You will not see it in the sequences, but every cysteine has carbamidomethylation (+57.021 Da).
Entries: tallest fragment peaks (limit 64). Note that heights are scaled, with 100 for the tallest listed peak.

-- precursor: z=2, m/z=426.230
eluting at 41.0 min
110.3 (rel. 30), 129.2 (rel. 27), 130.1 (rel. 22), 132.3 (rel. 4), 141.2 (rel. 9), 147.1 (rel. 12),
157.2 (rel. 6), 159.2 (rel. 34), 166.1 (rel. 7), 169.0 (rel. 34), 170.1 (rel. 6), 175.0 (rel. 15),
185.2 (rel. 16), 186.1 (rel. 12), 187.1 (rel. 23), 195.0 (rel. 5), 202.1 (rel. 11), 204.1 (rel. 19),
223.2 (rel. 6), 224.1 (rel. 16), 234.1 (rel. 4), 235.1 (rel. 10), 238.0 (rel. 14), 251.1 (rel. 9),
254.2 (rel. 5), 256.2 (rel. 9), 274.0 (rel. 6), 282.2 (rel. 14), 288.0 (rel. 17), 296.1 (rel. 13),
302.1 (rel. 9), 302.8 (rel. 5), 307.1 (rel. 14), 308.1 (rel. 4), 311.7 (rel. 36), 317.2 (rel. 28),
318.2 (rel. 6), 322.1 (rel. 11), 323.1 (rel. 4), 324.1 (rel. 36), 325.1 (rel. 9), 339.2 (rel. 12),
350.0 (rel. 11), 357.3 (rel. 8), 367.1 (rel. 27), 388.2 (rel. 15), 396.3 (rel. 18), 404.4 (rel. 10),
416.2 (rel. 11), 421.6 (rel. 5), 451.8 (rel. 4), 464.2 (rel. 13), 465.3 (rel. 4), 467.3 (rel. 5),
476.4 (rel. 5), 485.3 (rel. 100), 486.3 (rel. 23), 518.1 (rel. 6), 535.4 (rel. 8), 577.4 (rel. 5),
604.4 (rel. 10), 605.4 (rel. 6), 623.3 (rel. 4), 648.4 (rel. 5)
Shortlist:
#1 [Carbamyl]-WHPAIGK - probable, 90%
PTMs: carbamylation on the N-terminus
Matched intensity: 42%
Backbone bonds with an ion: 6 of 6
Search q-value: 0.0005
Residues whose order the peaks leave open: none
Fragment assignments: 147.1 -> y1 | 204.1 -> y2 | 317.2 -> y3 | 388.2 -> y4 | 485.3 -> y5 | 311.7 -> y6²⁺ | 367.1 -> b2 | 464.2 -> b3 | 535.4 -> b4 | 648.4 -> b5 | 187.1 -> y2-NH3 | 202.1 -> a1 | 339.2 -> a2 | 159.2 -> immonium W | 465.3 -> b3 isotope | 486.3 -> y5 isotope

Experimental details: Organism: Methylorubrum extorquens PA1. Sample details: strain: PA1; material: bacterial cells. Cleavage enzyme: trypsin. Fragmentation by HCD; spectra measured on Orbitrap Fusion. Fragment masses are of low resolution, good to about 0.5 m/z.